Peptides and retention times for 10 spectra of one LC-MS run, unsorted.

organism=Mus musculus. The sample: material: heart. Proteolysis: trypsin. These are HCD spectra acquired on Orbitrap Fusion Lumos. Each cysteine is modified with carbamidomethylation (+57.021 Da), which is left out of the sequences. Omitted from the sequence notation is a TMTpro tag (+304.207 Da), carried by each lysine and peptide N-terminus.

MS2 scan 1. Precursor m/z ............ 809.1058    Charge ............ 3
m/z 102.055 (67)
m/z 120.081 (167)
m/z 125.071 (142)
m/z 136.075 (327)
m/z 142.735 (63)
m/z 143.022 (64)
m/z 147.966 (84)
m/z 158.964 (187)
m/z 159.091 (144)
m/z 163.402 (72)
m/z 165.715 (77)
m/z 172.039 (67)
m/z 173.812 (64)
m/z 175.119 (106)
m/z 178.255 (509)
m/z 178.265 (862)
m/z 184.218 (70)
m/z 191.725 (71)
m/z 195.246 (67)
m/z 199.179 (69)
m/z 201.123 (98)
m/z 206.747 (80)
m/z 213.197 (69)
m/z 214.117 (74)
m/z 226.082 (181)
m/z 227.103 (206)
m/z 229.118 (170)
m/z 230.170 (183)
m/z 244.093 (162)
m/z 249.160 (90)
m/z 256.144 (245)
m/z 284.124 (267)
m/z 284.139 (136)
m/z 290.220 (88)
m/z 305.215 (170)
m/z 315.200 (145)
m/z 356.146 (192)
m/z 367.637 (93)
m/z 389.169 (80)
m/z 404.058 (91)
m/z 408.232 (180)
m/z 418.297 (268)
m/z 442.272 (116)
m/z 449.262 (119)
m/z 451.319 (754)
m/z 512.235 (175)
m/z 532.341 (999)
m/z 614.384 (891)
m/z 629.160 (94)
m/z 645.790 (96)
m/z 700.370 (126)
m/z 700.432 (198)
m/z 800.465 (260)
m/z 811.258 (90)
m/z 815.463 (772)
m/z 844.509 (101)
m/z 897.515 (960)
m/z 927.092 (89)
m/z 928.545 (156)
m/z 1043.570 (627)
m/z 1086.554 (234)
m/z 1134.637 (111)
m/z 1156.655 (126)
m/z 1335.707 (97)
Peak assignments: 451.319 = y1 +K, 614.384 = y2 +Y, 800.465 = y3 +W, 897.515 = y4 +P, 449.262 = y4(2+), 418.297 = b1 +I, 532.341 = b2 +N, 700.432 = b4 +PA, 815.463 = b5 +D, 928.545 = b6 +I, 1043.570 = b7 +D, 1156.655 = b8 +L, 201.123 = internal DI-CO, 226.082 = internal EN-H2O, 227.103 = internal EP, 229.118 = internal DI, 244.093 = internal EN, 256.144 = internal PW-CO, 284.124 = internal PAD, 284.139 = internal PW, 512.235 = internal PADID, 102.055 = immonium E, 136.075 = immonium Y, 159.091 = immonium W, 305.215 = intact tag
ID: INPADIDLENEPWYK - very high
tR = 88.3 min

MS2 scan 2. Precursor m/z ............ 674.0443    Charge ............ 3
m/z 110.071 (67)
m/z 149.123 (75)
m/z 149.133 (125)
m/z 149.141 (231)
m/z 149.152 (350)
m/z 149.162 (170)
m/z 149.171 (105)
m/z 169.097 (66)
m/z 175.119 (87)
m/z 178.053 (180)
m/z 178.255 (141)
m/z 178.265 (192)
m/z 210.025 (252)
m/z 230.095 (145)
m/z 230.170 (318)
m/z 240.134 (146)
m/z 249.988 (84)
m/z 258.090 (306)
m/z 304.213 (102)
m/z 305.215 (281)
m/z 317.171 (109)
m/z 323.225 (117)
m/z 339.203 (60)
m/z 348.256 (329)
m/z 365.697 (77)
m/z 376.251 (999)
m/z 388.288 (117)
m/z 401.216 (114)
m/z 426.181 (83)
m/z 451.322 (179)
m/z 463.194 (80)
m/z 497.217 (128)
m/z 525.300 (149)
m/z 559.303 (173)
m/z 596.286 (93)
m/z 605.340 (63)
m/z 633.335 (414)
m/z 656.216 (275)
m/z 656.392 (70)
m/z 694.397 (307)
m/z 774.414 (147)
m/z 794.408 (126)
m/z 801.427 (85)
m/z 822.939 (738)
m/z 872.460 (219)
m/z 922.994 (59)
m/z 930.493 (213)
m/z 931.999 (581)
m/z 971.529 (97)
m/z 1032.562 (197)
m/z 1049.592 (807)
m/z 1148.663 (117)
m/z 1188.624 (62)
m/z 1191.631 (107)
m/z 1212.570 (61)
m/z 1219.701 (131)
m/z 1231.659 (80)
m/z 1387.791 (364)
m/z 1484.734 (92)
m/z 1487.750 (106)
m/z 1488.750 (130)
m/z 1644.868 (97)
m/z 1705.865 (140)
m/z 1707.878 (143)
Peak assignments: 451.322 = y1 +K, 304.213 = y2(2+) +R, 1049.592 = y6, 525.300 = y6(2+), 1148.663 = y7 +V, 1219.701 = y8 +A, 1387.791 = y10 +PA, 694.397 = y10(2+), 774.414 = y11(2+) +C, 1644.868 = y12 +P, 822.939 = y12(2+), 376.251 = b1 +A, 633.335 = b3 +PC, 801.427 = b5 +PA, 872.460 = b6 +A, 971.529 = b7 +V, 1032.562 = y6-NH3, 348.256 = a1, 605.340 = a3, 169.097 = internal PA, 230.095 = internal PC-CO, 240.134 = internal PAA, 258.090 = internal PC, 339.203 = internal PAAV, 426.181 = internal PCPA, 497.217 = internal PCPAA, 596.286 = internal PCPAAV, 305.215 = intact tag
ID: APCPAAVPSEERK - very high
tR = 28.9 min

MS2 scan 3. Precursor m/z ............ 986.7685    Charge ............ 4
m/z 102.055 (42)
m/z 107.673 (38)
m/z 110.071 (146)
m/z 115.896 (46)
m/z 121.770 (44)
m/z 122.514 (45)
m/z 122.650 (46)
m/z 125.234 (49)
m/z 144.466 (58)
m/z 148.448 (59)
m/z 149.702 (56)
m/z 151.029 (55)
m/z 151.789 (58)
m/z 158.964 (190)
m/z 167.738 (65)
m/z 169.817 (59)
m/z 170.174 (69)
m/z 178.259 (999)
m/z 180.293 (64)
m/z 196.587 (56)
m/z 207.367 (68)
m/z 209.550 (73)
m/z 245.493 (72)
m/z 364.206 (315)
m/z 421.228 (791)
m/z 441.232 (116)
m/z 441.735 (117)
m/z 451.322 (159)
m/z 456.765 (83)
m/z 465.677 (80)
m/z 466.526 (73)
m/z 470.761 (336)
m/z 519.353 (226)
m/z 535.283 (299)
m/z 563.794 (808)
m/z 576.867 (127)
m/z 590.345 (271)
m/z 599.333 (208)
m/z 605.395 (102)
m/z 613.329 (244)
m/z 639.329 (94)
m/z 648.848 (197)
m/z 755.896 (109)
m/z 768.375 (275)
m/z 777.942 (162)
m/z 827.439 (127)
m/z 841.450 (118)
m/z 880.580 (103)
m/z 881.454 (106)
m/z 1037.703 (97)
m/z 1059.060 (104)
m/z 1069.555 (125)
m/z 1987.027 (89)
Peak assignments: 451.322 = y1 +K, 1037.703 = y4 +GPK, 519.353 = y4(2+), 576.867 = y5(2+) +D, 777.942 = y8(2+) +WTD, 1059.060 = y13(2+), 590.345 = b3 +DGI, 364.206 = b4(2+) +H, 841.450 = b5 +N, 421.228 = b5(2+), 470.761 = b6(2+) +V, 1069.555 = b7 +E, 535.283 = b7(2+), 563.794 = b8(2+) +G, 613.329 = b9(2+) +V, 648.848 = b10(2+) +A, 755.896 = b12(2+) +VD, 102.055 = immonium E, 110.071 = immonium H
ID: DGIHNVEGVAVDWMGDNLYWTDDGPKK - high
tR = 91.2 min

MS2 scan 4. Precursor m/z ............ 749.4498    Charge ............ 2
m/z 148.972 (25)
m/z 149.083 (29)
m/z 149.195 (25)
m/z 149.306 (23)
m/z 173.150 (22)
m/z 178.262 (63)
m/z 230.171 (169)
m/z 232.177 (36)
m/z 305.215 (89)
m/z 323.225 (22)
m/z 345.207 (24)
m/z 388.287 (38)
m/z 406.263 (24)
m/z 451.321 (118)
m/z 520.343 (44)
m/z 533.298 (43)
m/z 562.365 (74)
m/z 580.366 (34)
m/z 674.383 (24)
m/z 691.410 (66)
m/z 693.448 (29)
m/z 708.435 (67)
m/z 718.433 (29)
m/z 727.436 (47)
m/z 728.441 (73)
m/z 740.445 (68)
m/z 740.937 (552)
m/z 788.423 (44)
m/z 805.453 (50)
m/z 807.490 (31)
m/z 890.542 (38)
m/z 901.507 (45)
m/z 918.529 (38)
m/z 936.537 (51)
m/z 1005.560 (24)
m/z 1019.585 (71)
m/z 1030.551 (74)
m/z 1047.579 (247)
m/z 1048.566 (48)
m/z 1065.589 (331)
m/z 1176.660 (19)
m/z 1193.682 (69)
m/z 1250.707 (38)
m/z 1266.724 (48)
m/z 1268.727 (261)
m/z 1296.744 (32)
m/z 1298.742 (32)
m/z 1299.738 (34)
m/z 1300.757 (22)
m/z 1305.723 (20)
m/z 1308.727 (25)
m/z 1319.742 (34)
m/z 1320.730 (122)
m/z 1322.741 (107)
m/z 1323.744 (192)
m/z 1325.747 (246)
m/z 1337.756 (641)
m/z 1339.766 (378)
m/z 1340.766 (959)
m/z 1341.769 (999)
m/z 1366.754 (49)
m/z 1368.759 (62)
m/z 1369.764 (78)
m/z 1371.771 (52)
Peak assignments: 451.321 = y1 +K, 580.366 = y2 +E, 693.448 = y3 +L, 807.490 = y4 +N, 936.537 = y5 +E, 406.263 = b1 +T, 562.365 = b2 +R, 691.410 = b3 +E, 805.453 = b4 +N, 918.529 = b5 +L, 1047.579 = b6 +E, 674.383 = b3-NH3, 788.423 = b4-NH3, 901.507 = b5-NH3, 1030.551 = b6-NH3, 890.542 = a5, 1019.585 = a6, 740.445 = precursor-H2O(2+), 740.937 = precursor-NH3(2+), 305.215 = intact tag
ID: TRENLEK - very high
tR = 19.1 min

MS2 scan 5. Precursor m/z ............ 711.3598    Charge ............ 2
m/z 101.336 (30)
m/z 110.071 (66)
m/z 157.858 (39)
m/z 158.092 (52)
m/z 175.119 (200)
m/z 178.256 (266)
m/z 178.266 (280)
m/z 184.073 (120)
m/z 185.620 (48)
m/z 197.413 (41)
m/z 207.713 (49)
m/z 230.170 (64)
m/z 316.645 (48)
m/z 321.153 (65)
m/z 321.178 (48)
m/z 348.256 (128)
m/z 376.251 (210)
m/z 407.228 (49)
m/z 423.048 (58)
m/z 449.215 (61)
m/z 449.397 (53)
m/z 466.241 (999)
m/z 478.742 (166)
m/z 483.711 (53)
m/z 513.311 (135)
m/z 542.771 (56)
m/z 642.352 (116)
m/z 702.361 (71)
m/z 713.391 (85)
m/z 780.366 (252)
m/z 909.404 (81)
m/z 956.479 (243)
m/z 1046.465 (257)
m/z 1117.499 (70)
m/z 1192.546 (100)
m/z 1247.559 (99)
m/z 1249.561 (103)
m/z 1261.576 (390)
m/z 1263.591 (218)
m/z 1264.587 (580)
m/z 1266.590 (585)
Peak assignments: 175.119 = y1 +R, 466.241 = y4 +AGY, 780.366 = y7 +AQD, 909.404 = y8 +E, 1046.465 = y9 +H, 376.251 = b1 +A, 513.311 = b2 +H, 642.352 = b3 +E, 713.391 = b4 +A, 956.479 = b6 +QD, 478.742 = b6(2+), 542.771 = b8(2+) +AG, 158.092 = y1-NH3, 321.153 = y2-NH3, 449.215 = y4-NH3, 348.256 = a1, 110.071 = immonium H
ID: AHEAQDAGYR - very high
tR = 10.3 min

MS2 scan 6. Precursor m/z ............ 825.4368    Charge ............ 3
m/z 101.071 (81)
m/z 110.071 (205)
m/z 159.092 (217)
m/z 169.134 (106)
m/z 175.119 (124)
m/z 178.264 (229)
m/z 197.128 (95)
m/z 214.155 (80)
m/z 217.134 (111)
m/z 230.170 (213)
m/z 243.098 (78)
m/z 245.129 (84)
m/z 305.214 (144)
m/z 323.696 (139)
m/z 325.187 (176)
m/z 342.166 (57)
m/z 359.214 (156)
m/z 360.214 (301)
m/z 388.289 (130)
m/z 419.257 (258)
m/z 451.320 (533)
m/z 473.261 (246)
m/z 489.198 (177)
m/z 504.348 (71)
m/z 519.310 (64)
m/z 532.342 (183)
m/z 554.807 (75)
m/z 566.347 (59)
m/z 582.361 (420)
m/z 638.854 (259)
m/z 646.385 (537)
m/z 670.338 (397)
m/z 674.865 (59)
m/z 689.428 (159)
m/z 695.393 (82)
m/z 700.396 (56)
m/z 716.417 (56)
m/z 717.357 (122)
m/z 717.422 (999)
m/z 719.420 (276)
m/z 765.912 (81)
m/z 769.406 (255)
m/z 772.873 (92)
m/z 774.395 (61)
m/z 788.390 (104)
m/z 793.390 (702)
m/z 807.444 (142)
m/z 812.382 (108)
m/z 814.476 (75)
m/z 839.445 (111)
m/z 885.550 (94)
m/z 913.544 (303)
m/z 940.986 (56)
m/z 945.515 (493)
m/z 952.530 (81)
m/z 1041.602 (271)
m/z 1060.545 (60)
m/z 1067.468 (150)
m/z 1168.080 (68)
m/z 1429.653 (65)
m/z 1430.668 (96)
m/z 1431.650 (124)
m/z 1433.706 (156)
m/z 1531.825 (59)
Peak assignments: 451.320 = y1 +K, 582.361 = y2 +M, 719.420 = y3 +H, 360.214 = y3(2+), 945.515 = y5 +PE, 473.261 = y5(2+), 1060.545 = y6 +D, 1433.706 = y9 +PFE, 717.357 = y9(2+), 419.257 = b1 +N, 532.342 = b2 +L, 646.385 = b3 +N, 717.422 = b4 +A, 814.476 = b5 +P, 913.544 = b6 +V, 1041.602 = b7 +Q, 772.873 = y10-NH3(2+), 700.396 = b4-NH3, 504.348 = a2, 689.428 = a4, 885.550 = a6, 169.134 = internal PV-CO, 197.128 = internal PV, 217.134 = internal PF-CO, 245.129 = internal PF, 325.187 = internal PVQ, 489.198 = internal PFED, 101.071 = immonium Q, 110.071 = immonium H, 305.214 = intact tag
ID: NLNAPVQPFEDPEHMK - very high
tR = 59.9 min

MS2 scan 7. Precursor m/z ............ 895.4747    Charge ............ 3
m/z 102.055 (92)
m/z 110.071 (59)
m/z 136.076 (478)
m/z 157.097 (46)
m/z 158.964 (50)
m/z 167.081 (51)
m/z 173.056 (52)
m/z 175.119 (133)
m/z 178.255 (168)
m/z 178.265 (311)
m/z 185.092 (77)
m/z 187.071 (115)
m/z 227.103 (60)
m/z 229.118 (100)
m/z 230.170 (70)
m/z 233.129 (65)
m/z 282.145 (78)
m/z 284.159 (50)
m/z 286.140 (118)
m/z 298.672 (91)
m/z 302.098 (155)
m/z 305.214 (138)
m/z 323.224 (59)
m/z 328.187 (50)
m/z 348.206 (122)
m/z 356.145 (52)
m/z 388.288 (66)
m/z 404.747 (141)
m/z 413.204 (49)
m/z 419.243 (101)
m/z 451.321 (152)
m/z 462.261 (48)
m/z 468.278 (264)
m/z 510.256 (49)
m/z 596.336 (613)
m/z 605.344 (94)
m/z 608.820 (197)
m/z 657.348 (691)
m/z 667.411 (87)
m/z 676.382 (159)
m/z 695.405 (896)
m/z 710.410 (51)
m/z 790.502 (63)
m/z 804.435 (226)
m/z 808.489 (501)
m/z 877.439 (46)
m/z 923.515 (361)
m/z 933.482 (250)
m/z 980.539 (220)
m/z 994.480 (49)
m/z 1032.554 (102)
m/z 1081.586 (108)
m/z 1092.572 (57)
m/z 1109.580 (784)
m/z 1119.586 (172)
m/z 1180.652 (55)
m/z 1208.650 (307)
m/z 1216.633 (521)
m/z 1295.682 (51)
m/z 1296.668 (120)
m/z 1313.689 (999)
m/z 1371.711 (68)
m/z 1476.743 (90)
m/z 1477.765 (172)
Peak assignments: 175.119 = y1 +R, 419.243 = y3 +LM, 605.344 = y5 +SV, 676.382 = y6 +A, 804.435 = y7 +Q, 933.482 = y8 +E, 1032.554 = y9 +V, 1119.586 = y10 +S, 1216.633 = y11 +P, 608.820 = y11(2+), 1313.689 = y12 +P, 657.348 = y12(2+), 1476.743 = y13 +Y, 468.278 = b1 +Y, 596.336 = b2 +Q, 695.405 = b3 +V, 808.489 = b4 +L, 923.515 = b5 +D, 980.539 = b6 +G, 1109.580 = b7 +E, 1208.650 = b8 +V, 1371.711 = b9 +Y, 1295.682 = y12-H2O, 1296.668 = y12-NH3, 667.411 = a3, 1081.586 = a7, 1180.652 = a8, 157.097 = internal PS-CO, 167.081 = internal PS-H2O, 173.056 = internal DG, 185.092 = internal PS, 187.071 = internal GE, 229.118 = internal LD, 282.145 = internal PPS, 284.159 = internal PSV, 286.140 = internal LDG, 302.098 = internal DGE, 328.187 = internal VLD, 413.204 = internal PSVE, 510.256 = internal PPSVE, 102.055 = immonium E, 136.076 = immonium Y, 305.214 = intact tag
ID: YQVLDGEVYPPSVEQASVLMR - very high
tR = 88.3 min

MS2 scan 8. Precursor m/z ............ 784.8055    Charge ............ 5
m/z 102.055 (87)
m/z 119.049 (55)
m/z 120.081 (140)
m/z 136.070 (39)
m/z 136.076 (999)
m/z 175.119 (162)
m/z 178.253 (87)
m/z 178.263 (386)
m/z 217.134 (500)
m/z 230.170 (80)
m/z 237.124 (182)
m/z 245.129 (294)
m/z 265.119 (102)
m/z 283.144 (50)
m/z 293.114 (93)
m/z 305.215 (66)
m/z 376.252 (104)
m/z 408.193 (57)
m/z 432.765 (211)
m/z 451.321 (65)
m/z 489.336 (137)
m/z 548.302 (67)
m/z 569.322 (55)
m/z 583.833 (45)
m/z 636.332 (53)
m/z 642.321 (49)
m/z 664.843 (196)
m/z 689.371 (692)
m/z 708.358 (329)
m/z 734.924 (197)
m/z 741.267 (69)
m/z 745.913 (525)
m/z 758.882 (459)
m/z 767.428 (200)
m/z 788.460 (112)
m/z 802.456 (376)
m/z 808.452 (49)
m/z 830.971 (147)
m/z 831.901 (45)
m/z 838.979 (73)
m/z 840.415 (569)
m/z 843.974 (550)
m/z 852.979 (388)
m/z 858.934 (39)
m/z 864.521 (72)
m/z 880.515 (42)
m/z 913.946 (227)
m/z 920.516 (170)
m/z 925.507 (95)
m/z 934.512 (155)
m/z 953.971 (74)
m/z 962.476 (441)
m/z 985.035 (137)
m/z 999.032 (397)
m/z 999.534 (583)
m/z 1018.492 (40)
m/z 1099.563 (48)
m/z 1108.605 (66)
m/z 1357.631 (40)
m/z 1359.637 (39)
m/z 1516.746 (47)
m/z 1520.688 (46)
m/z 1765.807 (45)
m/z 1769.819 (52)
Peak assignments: 175.119 = y1 +R, 864.521 = y4 +KQE, 432.765 = y4(2+), 636.332 = y7(2+) +YED, 664.843 = y8(2+) +G, 708.358 = y9(2+) +S, 1516.746 = y10 +T, 758.882 = y10(2+), 840.415 = y11(2+) +Y, 913.946 = y12(2+) +F, 962.476 = y13(2+) +P, 376.252 = b1 +A, 489.336 = b2 +I, 767.428 = b4 +YD, 880.515 = b5 +I, 689.371 = b9(2+), 745.913 = b10(2+) +L, 802.456 = b11(2+) +I, 852.979 = b12(2+) +T, 934.512 = b13(2+) +Y, 999.032 = b14(2+) +E, 831.901 = y11-NH3(2+), 1018.492 = y14-NH3(2+), 843.974 = b12-H2O(2+), 925.507 = b13-H2O(2+), 217.134 = internal PF-CO, 237.124 = internal TY-CO, 245.129 = internal PF, 265.119 = internal TY, 293.114 = internal YE, 408.193 = internal PFY, 102.055 = immonium E, 120.081 = immonium F, 136.076 = immonium Y, 305.215 = intact tag, 999.534 = b14(2+) isotope
ID: AIYDIERPDLITYEPFYTSGYEDKQER - very high
tR = 84.0 min

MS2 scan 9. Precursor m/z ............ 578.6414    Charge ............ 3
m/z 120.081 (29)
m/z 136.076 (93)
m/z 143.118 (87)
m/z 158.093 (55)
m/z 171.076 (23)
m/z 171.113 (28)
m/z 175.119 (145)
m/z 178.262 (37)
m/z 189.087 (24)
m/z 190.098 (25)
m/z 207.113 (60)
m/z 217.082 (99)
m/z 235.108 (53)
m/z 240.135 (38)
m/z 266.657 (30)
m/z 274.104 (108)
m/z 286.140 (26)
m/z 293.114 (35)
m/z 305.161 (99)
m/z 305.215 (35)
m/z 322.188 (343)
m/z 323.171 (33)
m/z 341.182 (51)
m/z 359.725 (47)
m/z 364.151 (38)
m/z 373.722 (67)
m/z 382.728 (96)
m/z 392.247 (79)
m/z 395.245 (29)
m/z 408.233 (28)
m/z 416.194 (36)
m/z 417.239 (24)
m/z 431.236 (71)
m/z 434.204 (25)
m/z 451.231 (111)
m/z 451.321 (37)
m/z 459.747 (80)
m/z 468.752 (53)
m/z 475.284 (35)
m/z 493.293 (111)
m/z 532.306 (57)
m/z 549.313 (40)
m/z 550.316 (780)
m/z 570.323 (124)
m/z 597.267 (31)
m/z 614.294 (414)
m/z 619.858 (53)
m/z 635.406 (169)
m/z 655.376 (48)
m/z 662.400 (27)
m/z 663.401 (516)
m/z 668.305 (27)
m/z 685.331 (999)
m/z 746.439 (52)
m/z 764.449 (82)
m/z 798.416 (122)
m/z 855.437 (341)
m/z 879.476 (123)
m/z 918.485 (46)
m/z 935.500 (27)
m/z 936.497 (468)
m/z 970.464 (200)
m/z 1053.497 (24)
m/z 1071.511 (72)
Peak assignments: 175.119 = y1 +R, 322.188 = y2 +F, 451.231 = y3 +E, 614.294 = y4 +Y, 685.331 = y5 +A, 798.416 = y6 +I, 855.437 = y7 +G, 970.464 = y8 +D, 1071.511 = y9 +T, 392.247 = b1 +S, 493.293 = b2 +T, 550.316 = b3 +G, 663.401 = b4 +L, 764.449 = b5 +T, 879.476 = b6 +D, 936.497 = b7 +G, 158.093 = y1-NH3, 305.161 = y2-NH3, 434.204 = y3-NH3, 597.267 = y4-NH3, 668.305 = y5-NH3, 1053.497 = y9-H2O, 475.284 = b2-H2O, 532.306 = b3-H2O, 746.439 = b5-H2O, 918.485 = b7-H2O, 635.406 = a4, 143.118 = internal GL-CO, 171.113 = internal GL, 189.087 = internal TD-CO, 207.113 = internal AY-CO, 217.082 = internal TD, 235.108 = internal AY, 274.104 = internal TDG, 286.140 = internal DGI, 293.114 = internal YE, 364.151 = internal AYE, 120.081 = immonium F, 136.076 = immonium Y, 305.215 = intact tag
ID: STGLTDGIAYEFR - very high
tR = 65.7 min

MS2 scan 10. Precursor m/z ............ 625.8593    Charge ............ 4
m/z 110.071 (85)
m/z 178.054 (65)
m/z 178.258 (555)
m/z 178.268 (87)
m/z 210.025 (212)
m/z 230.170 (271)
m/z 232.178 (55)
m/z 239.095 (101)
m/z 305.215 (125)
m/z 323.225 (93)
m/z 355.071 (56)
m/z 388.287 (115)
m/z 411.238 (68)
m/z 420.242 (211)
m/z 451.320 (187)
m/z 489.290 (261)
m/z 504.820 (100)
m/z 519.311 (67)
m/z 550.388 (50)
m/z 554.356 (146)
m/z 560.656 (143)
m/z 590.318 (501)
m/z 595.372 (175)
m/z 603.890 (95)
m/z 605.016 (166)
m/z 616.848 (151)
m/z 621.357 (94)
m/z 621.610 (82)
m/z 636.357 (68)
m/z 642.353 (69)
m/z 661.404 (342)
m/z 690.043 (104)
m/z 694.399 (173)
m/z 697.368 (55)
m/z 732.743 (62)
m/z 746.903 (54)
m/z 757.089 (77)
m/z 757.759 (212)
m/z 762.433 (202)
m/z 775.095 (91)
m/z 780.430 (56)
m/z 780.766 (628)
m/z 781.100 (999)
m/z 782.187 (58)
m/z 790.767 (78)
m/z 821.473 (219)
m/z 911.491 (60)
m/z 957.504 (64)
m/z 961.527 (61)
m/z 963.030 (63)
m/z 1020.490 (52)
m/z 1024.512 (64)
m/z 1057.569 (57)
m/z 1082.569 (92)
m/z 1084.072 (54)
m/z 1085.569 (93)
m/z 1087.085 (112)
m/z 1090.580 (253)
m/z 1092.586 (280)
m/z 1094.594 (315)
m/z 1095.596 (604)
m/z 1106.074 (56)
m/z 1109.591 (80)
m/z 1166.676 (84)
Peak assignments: 451.320 = y1 +K, 595.372 = y3 +GS, 821.473 = y5 +PE, 411.238 = y5(2+), 489.290 = y6(2+) +R, 1092.586 = y7 +D, 590.318 = y8(2+) +S, 697.368 = y10(2+) +VD, 746.903 = y11(2+) +V, 694.399 = y14(3+) +VGK, 420.242 = b1 +D, 519.311 = b2 +V, 504.820 = b4(2+) +GK, 554.356 = b5(2+) +V, 603.890 = b6(2+) +V, 661.404 = b7(2+) +D, 762.433 = b9(2+) +SD, 560.656 = b10(3+) +R, 621.357 = precursor-H2O(4+), 621.610 = precursor-NH3(4+), 305.215 = intact tag
ID: DVGKVVDSDRPEGSK - very high
tR = 33.5 min